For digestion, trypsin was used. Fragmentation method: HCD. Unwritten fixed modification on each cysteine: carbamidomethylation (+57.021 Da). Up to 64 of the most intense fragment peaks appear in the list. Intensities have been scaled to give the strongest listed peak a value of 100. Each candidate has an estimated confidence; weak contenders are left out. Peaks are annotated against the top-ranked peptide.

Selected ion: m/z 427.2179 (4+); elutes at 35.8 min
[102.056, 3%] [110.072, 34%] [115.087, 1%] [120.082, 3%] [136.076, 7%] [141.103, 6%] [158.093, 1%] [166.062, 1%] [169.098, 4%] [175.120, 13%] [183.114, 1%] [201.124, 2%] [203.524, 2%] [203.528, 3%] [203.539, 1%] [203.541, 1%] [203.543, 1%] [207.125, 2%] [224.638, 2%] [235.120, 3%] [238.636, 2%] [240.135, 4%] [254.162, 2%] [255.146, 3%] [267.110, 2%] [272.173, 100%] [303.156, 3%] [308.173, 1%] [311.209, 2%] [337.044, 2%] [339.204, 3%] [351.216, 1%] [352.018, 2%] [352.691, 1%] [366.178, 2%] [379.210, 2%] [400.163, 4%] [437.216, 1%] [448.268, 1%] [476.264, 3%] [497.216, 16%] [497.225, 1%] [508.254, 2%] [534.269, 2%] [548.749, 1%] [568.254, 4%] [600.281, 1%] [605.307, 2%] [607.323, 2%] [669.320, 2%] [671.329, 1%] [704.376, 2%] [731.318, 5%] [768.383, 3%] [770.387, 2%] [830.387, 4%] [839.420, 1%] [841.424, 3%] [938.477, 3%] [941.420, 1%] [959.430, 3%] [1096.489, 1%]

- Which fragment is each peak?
  y1+ = 175.120 | y2+ = 272.173 | y4+ = 534.269 | y5+ = 671.329 | y6+ = 768.383 | y7+ = 839.420 | b2+ = 169.098 | b3+ = 240.135 | b4+ = 339.204 | b5+ = 476.264 | b5++ = 238.636 | b6+ = 605.307 | b6++ = 303.156 | b7+ = 704.376 | b7++ = 352.691 | b9+ = 938.477 | y1-NH3+ = 158.093 | y2-H2O+ = 254.162 | y2-NH3+ = 255.146 | a2+ = 141.103 | a4+ = 311.209 | a5+ = 448.268 | int(PH-CO) = 207.125 | int(PH) = 235.120 | int(HE) = 267.110 | int(AVH) = 308.173 | int(VHE) = 366.178 | int(AAVH) = 379.210 | int(HFD) = 400.163 | int(AVHE) = 437.216 | int(PHFD) = 497.216 | immonium E = 102.056 | immonium H = 110.072 | immonium F = 120.082 | immonium Y = 136.076

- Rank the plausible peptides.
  {"PAAVHEVYAPHFDPR": "almost certain"}

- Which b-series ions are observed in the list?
  b2, b3, b4, b5, b6, b7 and b9.

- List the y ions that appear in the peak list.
  y1, y2, y4, y5, y6 and y7.